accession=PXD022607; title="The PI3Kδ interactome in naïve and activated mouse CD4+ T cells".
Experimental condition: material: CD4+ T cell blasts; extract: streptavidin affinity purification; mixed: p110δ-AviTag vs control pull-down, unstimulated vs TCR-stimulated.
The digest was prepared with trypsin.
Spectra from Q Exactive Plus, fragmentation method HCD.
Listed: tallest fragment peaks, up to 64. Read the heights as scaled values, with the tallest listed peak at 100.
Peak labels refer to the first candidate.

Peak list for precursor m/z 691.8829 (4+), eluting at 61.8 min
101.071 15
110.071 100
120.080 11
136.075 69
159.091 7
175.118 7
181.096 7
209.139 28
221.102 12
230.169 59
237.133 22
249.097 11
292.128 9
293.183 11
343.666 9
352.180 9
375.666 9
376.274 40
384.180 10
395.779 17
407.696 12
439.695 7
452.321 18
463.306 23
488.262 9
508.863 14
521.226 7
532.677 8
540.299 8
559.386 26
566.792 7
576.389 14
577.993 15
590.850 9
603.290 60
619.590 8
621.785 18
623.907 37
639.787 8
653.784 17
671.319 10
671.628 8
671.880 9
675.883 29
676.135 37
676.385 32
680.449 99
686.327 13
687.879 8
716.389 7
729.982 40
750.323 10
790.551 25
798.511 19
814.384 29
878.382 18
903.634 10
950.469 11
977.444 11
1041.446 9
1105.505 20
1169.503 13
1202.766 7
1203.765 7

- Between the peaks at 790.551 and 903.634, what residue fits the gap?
  Spacing 113.083 -> leucine or isoleucine (L/I), residue mass 113.084.

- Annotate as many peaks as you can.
  101.071 immonium Q, 110.071 immonium H, 136.075 immonium Y, 209.139 int(HV-CO), 230.169 intact tag, 237.133 int(HV), 292.128 int(QY), 376.274 y_1, 395.779 y_3²⁺, 452.321 y_4²⁺, 488.262 b_3, 508.863 y_5²⁺, 532.677 y_10³⁺, 559.386 y_6²⁺, 603.290 b_4, 623.907 y_7²⁺, 653.784 b_9²⁺, 675.883 precursor-CH4SO⁴⁺, 676.135 precursor-CH4SO⁴⁺ M+1, 676.385 precursor-CH4SO⁴⁺ M+2, 680.449 y_8²⁺, 686.327 b_5-CH4SO, 729.982 y_9²⁺, 750.323 b_5, 790.551 y_3, 798.511 y_10²⁺, 814.384 b_6-CH4SO, 878.382 b_6, 903.634 y_4, 977.444 b_7-CH4SO, 1041.446 b_7, 1105.505 b_8-CH4SO, 1169.503 b_8

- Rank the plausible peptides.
  [TMT6plex]-GSNDM[Oxidation]QYQHVIETLIGK[TMT6plex]K[TMT6plex]
Reliability: 0.99
Competing matches: none close

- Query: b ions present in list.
  b3, b4, b5, b6, b7, b8 and b9.

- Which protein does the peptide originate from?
  T-complex protein 1 subunit epsilon (Cct5, P80316), residues 497 to 514.

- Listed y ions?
  y1, y3, y4, y5, y6, y7, y8, y9 and y10.